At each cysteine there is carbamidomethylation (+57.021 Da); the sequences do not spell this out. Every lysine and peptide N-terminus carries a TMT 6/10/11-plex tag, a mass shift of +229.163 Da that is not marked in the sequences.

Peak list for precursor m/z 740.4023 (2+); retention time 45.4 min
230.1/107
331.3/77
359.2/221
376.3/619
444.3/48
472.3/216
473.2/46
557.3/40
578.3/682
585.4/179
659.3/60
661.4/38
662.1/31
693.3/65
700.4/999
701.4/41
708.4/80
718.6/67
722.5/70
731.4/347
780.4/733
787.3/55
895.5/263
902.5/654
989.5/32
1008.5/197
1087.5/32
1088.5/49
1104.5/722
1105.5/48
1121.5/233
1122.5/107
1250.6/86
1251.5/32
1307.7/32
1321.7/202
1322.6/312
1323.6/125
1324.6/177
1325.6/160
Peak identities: 376.3 (y1) | 578.3 (y3) | 693.3 (y4) | 780.4 (y5) | 895.5 (y6) | 1008.5 (y7) | 1121.5 (y8) | 359.2 (b1) | 472.3 (b2) | 585.4 (b3) | 700.4 (b4) | 787.3 (b5) | 902.5 (b6) | 989.5 (b7) | 1104.5 (b8) | 1087.5 (b8-NH3) | 331.3 (a1) | 444.3 (a2) | 557.3 (a3) | 731.4 (parent-H2O++) | 701.4 (b4 isotope) | 1105.5 (b8 isotope) | 1122.5 (y8 isotope)
Possible identities:
* ELLDSDSDK - confident
Theoretical neutral mass: 1478.7870 Da
Bond coverage: 8 of 8
Source protein: Nucleosome-remodeling factor subunit BPTF (BPTF, Q12830)
Species: Homo sapiens
Measured neutral mass: 1478.790 Da
Order taken from the database: none

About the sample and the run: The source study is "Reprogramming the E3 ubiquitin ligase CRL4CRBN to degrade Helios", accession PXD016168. The sample was sourced from Homo sapiens. Sample details: run type: fraction series; strain: Jurkat; material: cells; health: T-cell acute lymphoblastic leukemia cell line; time: 4 hours; tmt channels: vehicle (DMSO) x3, ALV1 1 µM, ALV2 1 µM; fraction: 4. The digesting enzyme was trypsin. Spectra from Orbitrap Fusion Lumos, fragmentation method CID. The fragment scans are low resolution (about ±0.5 m/z).